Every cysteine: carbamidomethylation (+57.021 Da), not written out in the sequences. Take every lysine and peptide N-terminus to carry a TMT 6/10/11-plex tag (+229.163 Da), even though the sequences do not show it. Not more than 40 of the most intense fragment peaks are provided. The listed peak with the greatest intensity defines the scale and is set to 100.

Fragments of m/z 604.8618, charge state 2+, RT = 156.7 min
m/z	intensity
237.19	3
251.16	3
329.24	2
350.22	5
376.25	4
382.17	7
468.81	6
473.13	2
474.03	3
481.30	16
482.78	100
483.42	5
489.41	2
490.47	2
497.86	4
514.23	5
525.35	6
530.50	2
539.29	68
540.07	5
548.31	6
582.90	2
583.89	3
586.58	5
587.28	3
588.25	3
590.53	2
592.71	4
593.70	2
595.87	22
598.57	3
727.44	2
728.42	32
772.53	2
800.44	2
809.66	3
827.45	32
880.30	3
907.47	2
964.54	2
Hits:
1) VAVNDVHLL (almost certain, 98%)
PTMs: only the fixed ones
Formula: C52[13C]4H94N13[15N]O15
Calculated mass: 1207.7128 Da
Intensity explained: 71%
Bonds covered: 5 of 8
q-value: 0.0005
Precursor neutral mass: 1207.709 Da
Termini: one end was not made by the enzyme
Peak assignments: b1 (329.24), y4 or b3-H2O (481.30), b7++ (482.78), b8++ (539.29), precursor-H2O++ (595.87), b5 (728.42), b6 (827.45), b7 (964.54)

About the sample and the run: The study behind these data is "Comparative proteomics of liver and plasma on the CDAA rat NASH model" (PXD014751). Source organism: Rattus norvegicus. Recorded for this sample: strain: Han Wistar (RjHan:WI); time: 12 weeks on diet; diet: CDAA and CSAA animals mixed in one TMT plex. Proteins were proteolysed with trypsin. Note that the data were acquired on Orbitrap Fusion Lumos with CID fragmentation. Expect fragment mass errors of up to 0.5 m/z.